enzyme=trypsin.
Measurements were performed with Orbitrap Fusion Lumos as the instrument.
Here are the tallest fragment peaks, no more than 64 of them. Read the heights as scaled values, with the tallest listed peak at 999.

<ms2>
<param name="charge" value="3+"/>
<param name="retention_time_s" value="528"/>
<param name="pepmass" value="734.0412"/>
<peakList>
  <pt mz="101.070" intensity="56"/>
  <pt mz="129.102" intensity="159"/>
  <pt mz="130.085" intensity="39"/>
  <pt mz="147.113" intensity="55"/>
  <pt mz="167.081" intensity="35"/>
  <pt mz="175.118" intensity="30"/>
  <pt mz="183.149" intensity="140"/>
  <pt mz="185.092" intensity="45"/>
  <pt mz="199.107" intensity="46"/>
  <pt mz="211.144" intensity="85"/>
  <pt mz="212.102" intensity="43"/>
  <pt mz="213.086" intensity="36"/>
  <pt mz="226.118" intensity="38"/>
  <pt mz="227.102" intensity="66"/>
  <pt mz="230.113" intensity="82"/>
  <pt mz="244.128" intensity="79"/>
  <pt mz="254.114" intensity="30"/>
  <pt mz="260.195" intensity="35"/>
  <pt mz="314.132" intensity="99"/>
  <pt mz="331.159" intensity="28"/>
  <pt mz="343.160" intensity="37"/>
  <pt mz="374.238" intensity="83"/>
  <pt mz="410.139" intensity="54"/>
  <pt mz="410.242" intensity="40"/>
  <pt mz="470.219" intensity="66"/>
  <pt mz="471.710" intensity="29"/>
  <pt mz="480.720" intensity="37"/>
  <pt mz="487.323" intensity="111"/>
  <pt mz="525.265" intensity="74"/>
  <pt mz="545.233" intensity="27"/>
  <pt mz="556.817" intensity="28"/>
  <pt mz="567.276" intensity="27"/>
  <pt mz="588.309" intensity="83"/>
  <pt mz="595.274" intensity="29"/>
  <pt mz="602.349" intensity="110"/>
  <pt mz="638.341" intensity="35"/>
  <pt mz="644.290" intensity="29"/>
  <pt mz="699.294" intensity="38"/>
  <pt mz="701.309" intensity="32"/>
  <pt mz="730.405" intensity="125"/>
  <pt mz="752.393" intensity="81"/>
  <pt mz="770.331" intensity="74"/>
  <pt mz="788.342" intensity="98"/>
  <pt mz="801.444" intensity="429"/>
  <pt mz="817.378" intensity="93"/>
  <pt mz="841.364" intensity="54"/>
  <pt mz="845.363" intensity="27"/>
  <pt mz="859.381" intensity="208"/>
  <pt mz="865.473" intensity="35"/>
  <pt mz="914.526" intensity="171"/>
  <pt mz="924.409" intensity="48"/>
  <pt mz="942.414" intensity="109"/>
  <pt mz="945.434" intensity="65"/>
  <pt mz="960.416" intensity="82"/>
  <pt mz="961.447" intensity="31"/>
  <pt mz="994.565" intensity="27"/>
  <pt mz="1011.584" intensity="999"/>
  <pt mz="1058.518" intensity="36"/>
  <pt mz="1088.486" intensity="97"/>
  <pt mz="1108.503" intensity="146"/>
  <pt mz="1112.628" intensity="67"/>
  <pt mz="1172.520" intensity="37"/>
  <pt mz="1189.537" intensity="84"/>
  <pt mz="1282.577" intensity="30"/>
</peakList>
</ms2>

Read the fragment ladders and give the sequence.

The 3+ precursor at m/z 734.0412 corresponds to a neutral mass of 2199.102 Da.

y series read C-terminus first; origin at water plus a proton (19.018):
y1 147.113: +128.095 = K
y2 260.195: +113.082 = L/I
y3 374.238: +114.043 = N
y4 487.323: +113.085 = L/I
y5 602.349: +115.026 = D
y6 730.405: +128.056 = Q
y7 801.444: +71.039 = A
y8 914.526: +113.082 = L/I
y9 1011.584: +97.058 = P
y10 1112.628: +101.044 = T
Intact peptide (MH+) less the final y ion: 1087.48 = a gap (residues unknown)

Stepping through the b ions from the N-terminus, beginning from a proton (1.007):
b2 244.128: +243.121 = tentatively D + K, or G + W, or R + S, order unknown
b4 470.219: +226.091 = tentatively E + P, order unknown
b6 644.290: +174.071 = tentatively S + S
b7 701.309: +57.019 = G
b8 788.342: +87.033 = S
b9 859.381: +71.039 = A
b10 960.416: +101.035 = T
b11 1088.486: +128.070 = Q
b12 1189.537: +101.051 = T

Result: (243.121 Da)(226.091 Da)(174.071 Da)GSATQTPLAQDLNLK, incomplete where a mass is shown. Leu and Ile weigh the same, so both are written L.

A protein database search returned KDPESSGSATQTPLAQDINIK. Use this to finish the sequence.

KD accounts for the 243.121 gap (calc. 243.122).
PE accounts for the 226.091 gap (calc. 226.095).
SS accounts for the 174.071 gap (calc. 174.064).
Peptide mass: 2199.102 Da (calculated).

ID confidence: 99%
What each peak is: 101.07 [imm Q] | 129.10 [y1-H2O] | 130.09 [y1-NH3] | 147.11 [y1] | 183.15 [int(PL-CO)] | 185.09 [int(DP-CO)] | 199.11 [int(TP)] | 211.14 [int(PL)] | 212.10 [int(TQ-H2O)] | 213.09 [int(DP)] | 226.12 [b2-H2O] | 227.10 [b2-NH3] | 230.11 [int(TQ)] | 244.13 [b2] | 260.20 [y2] | 314.13 [b6-NH3++] | 331.16 [int(TQT)] | 343.16 [int(DIN)] | 374.24 [y3] | 410.24 [int(PLAQ)] | 470.22 [b4] | 471.71 [b10-H2O++] | 480.72 [b10++] | 487.32 [y4] | 525.27 [int(PLAQD)] | 556.82 [y10++] | 595.27 [b12++] | 602.35 [y5] | 644.29 [b6] | 701.31 [b7] | 730.41 [y6] | 770.33 [b8-H2O] | 788.34 [b8] | 801.44 [y7] | 841.36 [b9-H2O] | 859.38 [b9] | 914.53 [y8] | 942.41 [b10-H2O] | 960.42 [b10] | 994.57 [y9-NH3] | 1011.58 [y9] | 1088.49 [b11] | 1112.63 [y10] | 1172.52 [b12-NH3] | 1189.54 [b12]